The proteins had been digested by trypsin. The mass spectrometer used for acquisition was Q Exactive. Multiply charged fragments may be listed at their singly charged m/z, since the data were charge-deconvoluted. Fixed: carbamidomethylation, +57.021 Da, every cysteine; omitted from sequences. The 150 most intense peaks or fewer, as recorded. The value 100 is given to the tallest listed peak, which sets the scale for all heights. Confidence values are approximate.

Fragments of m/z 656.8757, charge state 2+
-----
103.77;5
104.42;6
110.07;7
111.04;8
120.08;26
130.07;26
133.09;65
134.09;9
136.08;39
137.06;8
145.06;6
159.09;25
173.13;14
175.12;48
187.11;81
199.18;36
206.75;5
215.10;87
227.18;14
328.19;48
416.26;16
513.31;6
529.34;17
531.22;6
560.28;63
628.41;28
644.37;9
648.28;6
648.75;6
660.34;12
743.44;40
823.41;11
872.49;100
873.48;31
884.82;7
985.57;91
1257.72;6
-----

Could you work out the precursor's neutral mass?
1311.737 Da, found by subtracting 1.00728 from the m/z and multiplying the difference by 2.

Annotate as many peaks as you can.
175.12 y1 | 416.26 y3 | 529.34 y4 | 628.41 y5 | 743.44 y6 | 872.49 y7 | 985.57 y8 | 215.10 b2 | 328.19 b3 | 187.11 a2 | 199.18 internal-LL-CO | 227.18 internal-LL

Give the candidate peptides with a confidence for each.
DVLLEDVLLQR
P(correct): 0.99
Not ruled out: none close

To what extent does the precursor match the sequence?
We calculate m/z 656.8772, so the error is -2.3 ppm.

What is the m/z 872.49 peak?
m/z 872.49 represents y7, namely the last 7 residues (EDVLLQR), charge 1+.

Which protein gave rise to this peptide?
Retrotransposon hot spot (RHS) protein, putative (Tb09.v4.0013, Q4FKV5), residues 64 to 74.

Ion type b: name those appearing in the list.
b2 and b3.